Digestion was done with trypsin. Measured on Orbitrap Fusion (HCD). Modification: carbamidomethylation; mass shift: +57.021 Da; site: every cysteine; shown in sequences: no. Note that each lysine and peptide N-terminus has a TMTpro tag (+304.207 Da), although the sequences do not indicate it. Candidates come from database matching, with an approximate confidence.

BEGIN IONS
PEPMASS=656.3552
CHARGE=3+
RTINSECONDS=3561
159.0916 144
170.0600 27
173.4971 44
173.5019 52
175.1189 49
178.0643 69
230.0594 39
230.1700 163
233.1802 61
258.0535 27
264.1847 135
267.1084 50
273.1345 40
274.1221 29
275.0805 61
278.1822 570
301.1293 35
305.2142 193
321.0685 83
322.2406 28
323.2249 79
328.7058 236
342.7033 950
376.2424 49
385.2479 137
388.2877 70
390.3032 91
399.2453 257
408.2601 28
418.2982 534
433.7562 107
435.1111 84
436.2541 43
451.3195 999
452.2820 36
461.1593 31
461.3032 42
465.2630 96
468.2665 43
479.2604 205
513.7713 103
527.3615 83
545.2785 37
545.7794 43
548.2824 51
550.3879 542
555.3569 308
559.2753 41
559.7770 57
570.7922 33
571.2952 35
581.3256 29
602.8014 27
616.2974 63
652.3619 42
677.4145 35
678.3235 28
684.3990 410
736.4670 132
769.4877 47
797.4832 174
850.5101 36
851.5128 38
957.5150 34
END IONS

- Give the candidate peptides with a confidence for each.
  LHEICCNWVK
Est. probability: 0.99

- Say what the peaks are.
  W immonium 159.0916, internal HE 267.1084, internal NW-CO 273.1345, internal IC 274.1221, internal CN 275.0805, b(2)^2+ 278.1822, internal NW 301.1293, intact tag 305.2142, internal CC 321.0685, b(3)^2+ 342.7033, a(1) 390.3032, b(4)^2+ 399.2453, b(1) 418.2982, internal CCN 435.1111, y(1) 451.3195, internal CNW 461.1593, b(5)^2+ 479.2604, a(2) 527.3615, y(2) 550.3879, b(2) 555.3569, b(6)^2+ 559.2753, b(7)^2+ 616.2974, b(3) 684.3990, y(3) 736.4670, a(4) 769.4877, b(4) 797.4832, y(4) 850.5101, y(4) isotope 851.5128, b(5) 957.5150